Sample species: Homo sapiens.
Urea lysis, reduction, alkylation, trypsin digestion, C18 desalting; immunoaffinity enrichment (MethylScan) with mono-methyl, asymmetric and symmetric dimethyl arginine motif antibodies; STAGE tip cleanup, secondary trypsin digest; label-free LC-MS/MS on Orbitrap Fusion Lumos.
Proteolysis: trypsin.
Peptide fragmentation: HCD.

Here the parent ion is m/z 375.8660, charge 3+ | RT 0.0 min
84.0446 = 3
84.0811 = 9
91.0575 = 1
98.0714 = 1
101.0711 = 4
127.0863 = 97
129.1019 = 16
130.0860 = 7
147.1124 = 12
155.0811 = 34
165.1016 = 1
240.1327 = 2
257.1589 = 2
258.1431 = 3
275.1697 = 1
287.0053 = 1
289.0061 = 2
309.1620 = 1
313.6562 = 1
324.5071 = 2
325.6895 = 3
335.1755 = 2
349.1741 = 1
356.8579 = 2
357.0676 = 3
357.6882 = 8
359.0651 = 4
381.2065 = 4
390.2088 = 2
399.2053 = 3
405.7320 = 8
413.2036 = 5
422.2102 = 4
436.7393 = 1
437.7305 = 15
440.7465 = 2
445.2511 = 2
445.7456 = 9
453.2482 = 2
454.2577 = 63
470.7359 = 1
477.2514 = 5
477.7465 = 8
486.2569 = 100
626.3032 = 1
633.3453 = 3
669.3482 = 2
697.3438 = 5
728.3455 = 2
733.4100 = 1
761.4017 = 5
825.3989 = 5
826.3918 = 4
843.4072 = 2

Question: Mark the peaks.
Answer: 84.04 [Imm-Q-NH3], 84.08 [Imm-K-NH3], 101.07 [Imm-Q], 127.09 [a2], 129.10 [y1-H2O], 130.09 [y1-NH3], 147.11 [y1], 155.08 [b2], 257.16 [y2-H2O], 258.14 [y2-NH3], 275.17 [y2], 324.51 [y9^3+], 356.86 [y10^3+], 405.73 [y8-CH4SO^2+], 437.73 [y8^2+], 454.26 [y9-CH4SO^2+], 477.75 [y9-NH3^2+], 486.26 [y9^2+], 626.30 [PPR(me)GGM(ox) internal], 633.35 [b7]

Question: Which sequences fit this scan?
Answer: GPPPR(me)GGM(ox)AQK (firm, 98%)